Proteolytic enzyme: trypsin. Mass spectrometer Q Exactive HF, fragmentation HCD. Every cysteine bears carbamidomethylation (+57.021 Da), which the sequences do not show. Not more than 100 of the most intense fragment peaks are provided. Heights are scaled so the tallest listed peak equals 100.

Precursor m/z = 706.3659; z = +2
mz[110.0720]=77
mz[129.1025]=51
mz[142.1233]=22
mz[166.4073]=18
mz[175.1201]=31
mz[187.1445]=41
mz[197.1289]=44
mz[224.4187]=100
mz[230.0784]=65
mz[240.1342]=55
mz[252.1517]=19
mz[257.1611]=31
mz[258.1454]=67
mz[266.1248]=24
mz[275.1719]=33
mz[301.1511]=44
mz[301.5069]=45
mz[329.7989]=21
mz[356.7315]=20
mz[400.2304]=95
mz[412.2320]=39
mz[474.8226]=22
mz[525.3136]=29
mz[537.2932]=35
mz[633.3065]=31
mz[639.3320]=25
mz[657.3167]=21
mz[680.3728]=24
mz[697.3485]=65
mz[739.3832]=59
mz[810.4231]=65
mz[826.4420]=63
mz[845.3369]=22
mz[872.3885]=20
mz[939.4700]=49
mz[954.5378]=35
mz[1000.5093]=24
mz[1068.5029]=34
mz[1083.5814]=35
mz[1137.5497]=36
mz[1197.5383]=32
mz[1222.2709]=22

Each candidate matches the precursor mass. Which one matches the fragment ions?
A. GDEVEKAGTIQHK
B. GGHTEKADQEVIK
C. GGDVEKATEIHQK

Choice C, GGDVEKATEIHQK. b and y ions that find a matching peak: 4 for A, 1 for B and 11 for C.

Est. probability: 99%
What each peak is: {"110.0720": "imm(H)", "129.1025": "y1-H2O", "230.0784": "b3", "257.1611": "y2-H2O", "258.1454": "y2-NH3", "275.1719": "y2", "412.2320": "y3", "525.3136": "y4", "633.3065": "b12(2+)", "657.3167": "b7", "697.3485": "prec-H2O(2+)", "826.4420": "y7", "954.5378": "y8", "1000.5093": "b10", "1083.5814": "y9", "1137.5497": "b11"}
Probably mixed in: ITEEEATTHPQR [z=2] - y1 175.1201, y3 400.2304, y4 537.2932, y6 739.3832, y7 810.4231, y8 939.4700, y9 1068.5029